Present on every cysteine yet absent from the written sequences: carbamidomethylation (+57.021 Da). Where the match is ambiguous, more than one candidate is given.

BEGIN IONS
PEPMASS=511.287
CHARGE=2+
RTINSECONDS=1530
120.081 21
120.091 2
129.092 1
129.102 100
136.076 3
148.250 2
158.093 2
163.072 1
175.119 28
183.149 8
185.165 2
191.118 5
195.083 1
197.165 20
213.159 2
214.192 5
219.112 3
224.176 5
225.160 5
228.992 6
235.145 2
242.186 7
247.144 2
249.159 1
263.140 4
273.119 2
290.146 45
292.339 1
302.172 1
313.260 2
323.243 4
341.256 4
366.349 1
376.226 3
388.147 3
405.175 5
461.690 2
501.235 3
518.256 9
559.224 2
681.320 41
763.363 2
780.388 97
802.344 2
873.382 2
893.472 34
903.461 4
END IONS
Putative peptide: KIVYIDDR
Estimated confidence: 99%
Chemical formula: C46H76N12O14
Intensity explained: 62%
Bond coverage: 7 of 7
Order not fixed by the main ion series: none
Labelled peaks: 780.388 is y6; 290.146 is y2; 681.320 is y5; 893.472 is y7; 175.119 is y1; 518.256 is y4; 242.186 is b2; 225.160 is b2-NH3; 405.175 is y3; 214.192 is a2; 224.176 is b2-H2O; 323.243 is b3-H2O; 263.140 is int. VY; 341.256 is b3; 388.147 is y3-NH3; 136.076 is Y immonium; 501.235 is y4-NH3; 158.093 is y1-NH3; 273.119 is y2-NH3; 313.260 is a3; 185.165 is int. IV-CO; 763.363 is y6-NH3; 235.145 is int. VY-CO; 213.159 is int. IV

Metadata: Sample details: organism: Metallosphaera javensis; material: whole cells; treatment: none (host monoculture). Peptides were produced with trypsin as the protease. For these measurements the instrument was Orbitrap Exploris 480 and fragmentation was done by HCD.